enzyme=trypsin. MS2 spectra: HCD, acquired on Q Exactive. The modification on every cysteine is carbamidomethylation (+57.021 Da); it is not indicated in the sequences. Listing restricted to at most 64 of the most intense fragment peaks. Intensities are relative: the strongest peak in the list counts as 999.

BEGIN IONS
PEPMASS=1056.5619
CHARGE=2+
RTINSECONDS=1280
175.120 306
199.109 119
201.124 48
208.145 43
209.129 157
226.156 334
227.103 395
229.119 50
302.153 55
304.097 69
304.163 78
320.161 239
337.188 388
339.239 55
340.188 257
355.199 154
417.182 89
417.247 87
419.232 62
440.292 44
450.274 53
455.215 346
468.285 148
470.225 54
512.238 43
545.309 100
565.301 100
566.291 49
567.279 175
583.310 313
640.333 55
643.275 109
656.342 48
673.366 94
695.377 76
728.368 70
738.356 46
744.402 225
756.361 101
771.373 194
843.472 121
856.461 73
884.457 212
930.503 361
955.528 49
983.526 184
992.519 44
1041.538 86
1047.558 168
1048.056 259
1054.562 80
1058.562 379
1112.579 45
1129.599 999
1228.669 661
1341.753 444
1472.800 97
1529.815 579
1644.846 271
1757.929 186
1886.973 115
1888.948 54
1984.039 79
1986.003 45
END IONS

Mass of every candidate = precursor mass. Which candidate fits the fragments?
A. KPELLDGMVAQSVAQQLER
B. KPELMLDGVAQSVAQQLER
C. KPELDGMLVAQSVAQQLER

Answer: C, KPELDGMLVAQSVAQQLER. Matched fragment ions of the b and y series: 23 for A, 23 for B and 29 for C.

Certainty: very strong, 99%
Peak annotations:
1129.599	y10
1228.669	y11
1529.815	y14
1341.753	y12
227.103	int(PE)
337.188	b3-H2O
1058.562	y9
930.503	y8
455.215	int(PELD)
226.156	b2
583.310	b5
175.120	y1
1644.846	y15
1048.056	precursor-NH3 2+
340.188	int(PEL)
744.402	y6
884.457	b8
771.373	b7
1757.929	y16
983.526	b9
1047.558	precursor-H2O 2+
209.129	b2-NH3
355.199	b3
468.285	b4
843.472	y7
199.109	int(PE-CO)
1886.973	y17
643.275	int(PELDGM)
545.309	y4
565.301	y10 2+
1472.800	y13
673.366	y5
417.182	int(LDGM)
417.247	y3
1041.538	y9-NH3
1054.562	b10
1984.039	y18
304.163	y2
856.461	a8
304.097	int(DGM)
302.153	int(GML)
640.333	b6
450.274	b4-H2O
229.119	int(LD)
955.528	a9
656.342	y5-NH3
201.124	int(LD-CO)
1112.579	y10-NH3
992.519	y18 2+
208.145	b2-H2O
512.238	int(PELDG)